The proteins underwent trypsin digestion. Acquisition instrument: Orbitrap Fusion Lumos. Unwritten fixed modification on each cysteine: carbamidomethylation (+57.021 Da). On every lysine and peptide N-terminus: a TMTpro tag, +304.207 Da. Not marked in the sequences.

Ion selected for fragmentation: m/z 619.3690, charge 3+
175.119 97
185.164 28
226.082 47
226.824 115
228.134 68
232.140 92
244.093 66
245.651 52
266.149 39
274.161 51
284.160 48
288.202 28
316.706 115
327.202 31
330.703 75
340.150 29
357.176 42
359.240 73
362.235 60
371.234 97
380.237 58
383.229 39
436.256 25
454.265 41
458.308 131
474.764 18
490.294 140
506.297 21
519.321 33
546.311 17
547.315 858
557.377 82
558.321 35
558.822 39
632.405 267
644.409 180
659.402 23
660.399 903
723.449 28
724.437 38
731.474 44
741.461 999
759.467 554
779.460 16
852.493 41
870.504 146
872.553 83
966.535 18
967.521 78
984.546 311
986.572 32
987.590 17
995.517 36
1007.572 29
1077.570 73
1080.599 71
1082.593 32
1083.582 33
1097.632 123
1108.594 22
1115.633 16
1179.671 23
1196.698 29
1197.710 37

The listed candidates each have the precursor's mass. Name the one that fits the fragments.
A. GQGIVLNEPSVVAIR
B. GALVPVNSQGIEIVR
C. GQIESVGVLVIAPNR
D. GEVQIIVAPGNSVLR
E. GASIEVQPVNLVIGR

A, GQGIVLNEPSVVAIR. Tally of matched b and y ions: 19 for A, 2 for B, 4 for C, 3 for D and 4 for E.

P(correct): 99%
Peak assignments:
- y1, 175.12
- internal NE-H2O, 226.08
- internal LN, 228.13
- internal NE, 244.09
- internal PSV-H2O, 266.15
- internal PSV, 284.16
- y2, 288.20
- internal VLN, 327.20
- internal LNE, 357.18
- y3, 359.24
- b1, 362.24
- y7^2+, 371.23
- internal PSVV, 383.23
- internal PSVVA, 454.27
- y4, 458.31
- b2, 490.29
- a3, 519.32
- b3, 547.32
- y5, 557.38
- a4, 632.41
- y6, 644.41
- b4, 660.40
- y7-H2O, 723.45
- y7-NH3, 724.44
- a5, 731.47
- y7, 741.46
- b5, 759.47
- y8-H2O, 852.49
- y8, 870.50
- b6, 872.55
- y9-H2O, 966.54
- y9-NH3, 967.52
- y9, 984.55
- y10-NH3, 1080.60
- y10, 1097.63
- b8, 1115.63
- y11-NH3, 1179.67
- y11, 1196.70
- y11 M+1, 1197.71